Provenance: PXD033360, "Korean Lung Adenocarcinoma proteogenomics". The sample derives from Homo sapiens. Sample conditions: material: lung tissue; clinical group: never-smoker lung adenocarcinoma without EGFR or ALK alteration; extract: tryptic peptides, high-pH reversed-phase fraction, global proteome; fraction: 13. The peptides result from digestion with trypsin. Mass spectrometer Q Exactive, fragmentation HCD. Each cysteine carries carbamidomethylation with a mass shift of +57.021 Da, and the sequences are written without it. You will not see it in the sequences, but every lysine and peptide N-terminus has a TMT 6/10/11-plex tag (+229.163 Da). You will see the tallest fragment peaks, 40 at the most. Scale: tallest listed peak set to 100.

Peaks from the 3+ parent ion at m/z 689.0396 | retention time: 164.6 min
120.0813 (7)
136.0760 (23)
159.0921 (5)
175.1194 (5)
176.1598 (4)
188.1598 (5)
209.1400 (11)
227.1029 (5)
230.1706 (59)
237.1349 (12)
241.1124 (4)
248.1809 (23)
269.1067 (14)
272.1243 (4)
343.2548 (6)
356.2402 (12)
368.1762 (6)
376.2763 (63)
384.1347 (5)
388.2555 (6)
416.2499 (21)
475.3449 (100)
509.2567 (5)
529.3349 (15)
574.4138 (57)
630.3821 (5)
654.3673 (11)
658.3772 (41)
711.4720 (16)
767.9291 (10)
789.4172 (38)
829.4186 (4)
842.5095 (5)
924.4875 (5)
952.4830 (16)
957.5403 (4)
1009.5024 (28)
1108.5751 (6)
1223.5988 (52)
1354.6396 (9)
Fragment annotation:
y1 +K: 376.2763
y2 +V: 475.3449
y3 +V: 574.4138
y4 +H: 711.4720
y4++: 356.2402
y5 +M: 842.5095
y6 +D: 957.5403
b1 +W: 416.2499
b2 +L: 529.3349
b3 +E: 658.3772
b4 +M: 789.4172
b5 +Y: 952.4830
b6 +G: 1009.5024
b7 +V: 1108.5751
b8 +D: 1223.5988
b9 +M: 1354.6396
a1: 388.2555
a3: 630.3821
a5: 924.4875
internal-HV-CO: 209.1400
internal-HV: 237.1349
internal-MH-CO: 241.1124
internal-MH: 269.1067
internal-GVD: 272.1243
internal-MHV: 368.1762
internal-DMH: 384.1347
imm(Y): 136.0760
imm(W): 159.0921
cleaved tag: 230.1706
Proposed peptide: WLEMYGVDMHVVK (near certain, 99%)
Modifications: only the fixed ones | Monoisotopic mass: 2064.0942 Da | Cleavages seen: 12 of 12 | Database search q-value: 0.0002 | Protein match: Band 4.1-like protein 5 (EPB41L5, Q9HCM4) | Location: 226-238 | Precursor neutral mass: 2064.097 Da | Order not fixed by the main ion series: none